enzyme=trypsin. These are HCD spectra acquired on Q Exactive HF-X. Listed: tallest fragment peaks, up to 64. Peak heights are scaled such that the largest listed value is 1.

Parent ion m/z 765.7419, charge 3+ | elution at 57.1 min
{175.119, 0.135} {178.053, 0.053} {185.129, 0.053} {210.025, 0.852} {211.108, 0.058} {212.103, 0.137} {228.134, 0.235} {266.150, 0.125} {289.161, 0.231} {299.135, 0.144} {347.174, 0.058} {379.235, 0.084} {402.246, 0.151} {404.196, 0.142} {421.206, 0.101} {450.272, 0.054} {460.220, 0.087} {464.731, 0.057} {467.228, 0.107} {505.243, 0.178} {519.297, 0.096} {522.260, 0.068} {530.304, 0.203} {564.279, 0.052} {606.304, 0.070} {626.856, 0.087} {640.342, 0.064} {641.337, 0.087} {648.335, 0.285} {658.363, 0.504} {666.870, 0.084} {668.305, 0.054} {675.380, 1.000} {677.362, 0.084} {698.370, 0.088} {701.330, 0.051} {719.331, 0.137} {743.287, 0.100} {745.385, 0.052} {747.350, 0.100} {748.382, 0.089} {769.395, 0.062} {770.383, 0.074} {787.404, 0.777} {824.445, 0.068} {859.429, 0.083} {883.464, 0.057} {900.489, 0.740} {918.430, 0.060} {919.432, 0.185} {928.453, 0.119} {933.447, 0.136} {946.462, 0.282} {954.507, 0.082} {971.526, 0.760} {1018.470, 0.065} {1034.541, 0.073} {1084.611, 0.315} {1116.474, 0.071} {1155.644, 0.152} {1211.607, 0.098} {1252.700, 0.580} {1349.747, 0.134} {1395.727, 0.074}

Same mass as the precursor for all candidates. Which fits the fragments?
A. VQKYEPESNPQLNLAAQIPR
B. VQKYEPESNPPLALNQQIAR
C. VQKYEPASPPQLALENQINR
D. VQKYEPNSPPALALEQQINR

Answer: D (VQKYEPNSPPALALEQQINR). Per candidate, the matched b and y ions number 7 for A, 7 for B, 11 for C and 28 for D.

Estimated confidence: secure
Assigned peaks: 175.119 y1+, 289.161 y2+, 402.246 y3+, 530.304 y4+, 658.363 y5+, 787.404 y6+, 900.489 y7+, 971.526 y8+, 1084.611 y9+, 1155.644 y10+, 1252.700 y11+, 626.856 y11++, 1349.747 y12+, 675.380 y12++, 824.445 y15++, 1034.541 y18++, 228.134 b2+, 519.297 b4+, 648.335 b5+, 745.385 b6+, 859.429 b7+, 946.462 b8+, 522.260 b9++, 1211.607 b11+, 606.304 b11++, 1395.727 b13+, 698.370 b13++, 883.464 b16++, 641.337 y5-NH3+, 769.395 y6-H2O+, 770.383 y6-NH3+, 954.507 y8-NH3+, 666.870 y12-NH3++, 211.108 b2-NH3+, 928.453 b8-H2O+, 464.731 b8-H2O++, 185.129 int. AL, 212.103 int. PN, 266.150 int. PPA, 299.135 int. PNS, 379.235 int. PPAL, 421.206 int. KYE, 450.272 int. PPALA, 564.279 int. PNSPPA